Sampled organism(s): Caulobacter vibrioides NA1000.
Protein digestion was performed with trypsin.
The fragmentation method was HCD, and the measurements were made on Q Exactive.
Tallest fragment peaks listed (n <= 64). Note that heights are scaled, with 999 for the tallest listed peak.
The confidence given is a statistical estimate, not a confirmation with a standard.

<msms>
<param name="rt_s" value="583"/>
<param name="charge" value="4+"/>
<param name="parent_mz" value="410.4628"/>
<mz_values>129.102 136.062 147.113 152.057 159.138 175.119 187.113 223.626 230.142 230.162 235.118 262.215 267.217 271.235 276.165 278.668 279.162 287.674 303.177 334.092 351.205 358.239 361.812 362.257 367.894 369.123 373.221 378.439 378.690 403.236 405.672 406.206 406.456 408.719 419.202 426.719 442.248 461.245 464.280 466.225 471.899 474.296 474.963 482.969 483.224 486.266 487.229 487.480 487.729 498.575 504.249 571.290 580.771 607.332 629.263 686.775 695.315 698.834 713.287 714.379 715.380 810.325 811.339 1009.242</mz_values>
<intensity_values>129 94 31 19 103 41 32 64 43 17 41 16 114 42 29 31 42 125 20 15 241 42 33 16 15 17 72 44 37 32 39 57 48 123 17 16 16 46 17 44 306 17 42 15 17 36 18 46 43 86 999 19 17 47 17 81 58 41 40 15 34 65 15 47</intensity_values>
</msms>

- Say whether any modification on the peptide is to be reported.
  None to report.

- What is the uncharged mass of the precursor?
  1637.822 Da, i.e. (m/z − 1.00728) × 4.

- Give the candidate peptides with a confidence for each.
  KPPRDNDDIERAGR - 99%

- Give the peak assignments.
  175.119 = y1, 303.177 = y3, 230.142 = y4^2+, 351.205 = y6^2+, 408.719 = y7^2+, 580.771 = y10^2+, 471.899 = y12^3+, 504.249 = y13^3+, 378.439 = y13^4+, 442.248 = y4-NH3, 571.290 = y5-NH3, 698.834 = y12-NH3^2+, 406.206 = precursor-NH3^4+, 713.287 = PRDNDD internal, 378.690 = y13^4+ M+1, 406.456 = precursor-NH3^4+ M+1